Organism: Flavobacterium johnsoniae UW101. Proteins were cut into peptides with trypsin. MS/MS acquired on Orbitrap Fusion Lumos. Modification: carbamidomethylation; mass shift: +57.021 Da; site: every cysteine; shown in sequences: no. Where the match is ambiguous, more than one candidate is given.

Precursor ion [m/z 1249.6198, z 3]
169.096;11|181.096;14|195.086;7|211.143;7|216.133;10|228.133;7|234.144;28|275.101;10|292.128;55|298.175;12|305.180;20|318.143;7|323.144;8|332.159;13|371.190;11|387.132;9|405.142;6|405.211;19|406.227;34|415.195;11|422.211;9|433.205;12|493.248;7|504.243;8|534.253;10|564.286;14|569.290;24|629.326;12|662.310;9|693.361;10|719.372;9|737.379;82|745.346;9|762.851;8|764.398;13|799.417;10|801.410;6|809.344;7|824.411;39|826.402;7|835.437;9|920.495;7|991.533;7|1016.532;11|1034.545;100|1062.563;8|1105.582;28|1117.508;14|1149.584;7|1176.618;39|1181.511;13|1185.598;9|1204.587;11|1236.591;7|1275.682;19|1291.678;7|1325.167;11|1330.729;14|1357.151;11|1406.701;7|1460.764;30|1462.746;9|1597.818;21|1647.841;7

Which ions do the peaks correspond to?
* 234.144 = y2
* 305.180 = y3
* 406.227 = y4
* 569.290 = y5
* 737.379 = y7
* 824.411 = y8
* 1034.545 = y10
* 1105.582 = y11
* 1176.618 = y12
* 1275.682 = y13
* 1460.764 = y15
* 1597.818 = y16
* 799.417 = y16^2+
* 991.533 = y20^2+
* 292.128 = b2
* 405.211 = b3
* 534.253 = b4
* 662.310 = b5
* 809.344 = b6
* 1181.511 = b9
* 1236.591 = b23^2+
* 1357.151 = b26^2+
* 216.133 = y2-18
* 719.372 = y7-18
* 1016.532 = y10-18
* 275.101 = b2-17
* 745.346 = b6-64
* 1117.508 = b9-64
* 169.096 = AP internal
* 195.086 = HG internal
* 211.143 = PL internal
* 228.133 = NI internal
* 298.175 = PLS internal
* 323.144 = HGQ internal
* 332.159 = PAY internal
* 371.190 = QLE internal
* 387.132 = EQM[Oxidation]-18 internal
* 405.142 = EQM[Oxidation] internal
* 422.211 = HGQV internal
* 433.205 = PAYT internal
* 504.243 = PAYTA internal
* 629.326 = PLSPAY internal

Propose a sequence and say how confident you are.
YQLEQM[Oxidation]EKN[Deamidated]GGGSIVNIASIHGQVAAPLSPAYTASK (high)

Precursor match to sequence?
The theoretical value, m/z 1249.6280, yields a relative error of -6.6 ppm.

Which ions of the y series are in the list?
y2, y3, y4, y5, y7, y8, y10, y11, y12, y13, y15, y16 and y20.

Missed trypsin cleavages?
1 altogether: after K8.